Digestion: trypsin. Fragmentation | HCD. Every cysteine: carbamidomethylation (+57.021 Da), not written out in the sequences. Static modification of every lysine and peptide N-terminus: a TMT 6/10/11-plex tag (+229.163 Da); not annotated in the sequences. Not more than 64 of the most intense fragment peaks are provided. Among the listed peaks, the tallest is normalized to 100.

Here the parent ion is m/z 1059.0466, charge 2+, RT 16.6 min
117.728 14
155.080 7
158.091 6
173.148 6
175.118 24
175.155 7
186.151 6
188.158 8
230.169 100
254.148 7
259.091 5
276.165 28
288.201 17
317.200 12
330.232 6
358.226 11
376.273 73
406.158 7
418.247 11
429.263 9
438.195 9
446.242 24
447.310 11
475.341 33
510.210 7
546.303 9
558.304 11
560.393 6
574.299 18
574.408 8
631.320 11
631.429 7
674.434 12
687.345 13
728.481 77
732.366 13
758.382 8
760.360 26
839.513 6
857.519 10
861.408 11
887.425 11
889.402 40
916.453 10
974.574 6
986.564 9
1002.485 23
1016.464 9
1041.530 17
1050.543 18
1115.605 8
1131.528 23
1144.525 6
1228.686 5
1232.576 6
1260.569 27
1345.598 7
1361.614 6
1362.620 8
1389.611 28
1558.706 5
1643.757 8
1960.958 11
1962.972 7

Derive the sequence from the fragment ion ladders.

Precursor m/z 1059.0466, charge 2+, neutral mass 2116.079 Da.

For the y series, read from the C-terminus and start from water plus a proton (19.018):
y1 376.273: +357.255 = K(+229.16)
y2 475.341: +99.068 = V
y3 574.408: +99.067 = V
y4 631.429: +57.021 = G
y5 728.481: +97.052 = P
y6 857.519: +129.038 = E
y7 986.564: +129.045 = E
y8 1115.605: +129.041 = E
y9 1228.686: +113.081 = L/I
Beyond the last y ion, up to the whole peptide (MH+): 888.40 = a gap that this step does not resolve

Reading the b ions from the N-terminus, with a proton (1.007) as the start:
b1 317.200: +316.193 = S with the terminal +229.16
b2 446.242: +129.042 = E
b3 574.299: +128.057 = Q
b4 631.320: +57.021 = G
b5 760.360: +129.040 = E
b6 889.402: +129.042 = E
b7 1002.485: +113.083 = L/I
b8 1131.528: +129.043 = E
b9 1260.569: +129.041 = E
b10 1389.611: +129.042 = E

This spectrum was matched to SEQGEELEEEPGVVK, which has a computed mass of 2116.094 Da. These steps cannot tell L from I.

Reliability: secure
Ions assigned:
155.080,int PG
230.169,intact tag
254.148,int PGV
259.091,int EE
317.200,b1
376.273,y1
418.247,a2
446.242,b2
475.341,y2
546.303,a3
558.304,y8 2+
574.299,b3
574.408,y3
631.320,b4
631.429,y4
728.481,y5
732.366,a5
760.360,b5
839.513,y6-H2O
857.519,y6
861.408,a6
889.402,b6
986.564,y7
1002.485,b7
1115.605,y8
1131.528,b8
1228.686,y9
1232.576,a9
1260.569,b9
1361.614,a10
1362.620,a10 isotope
1389.611,b10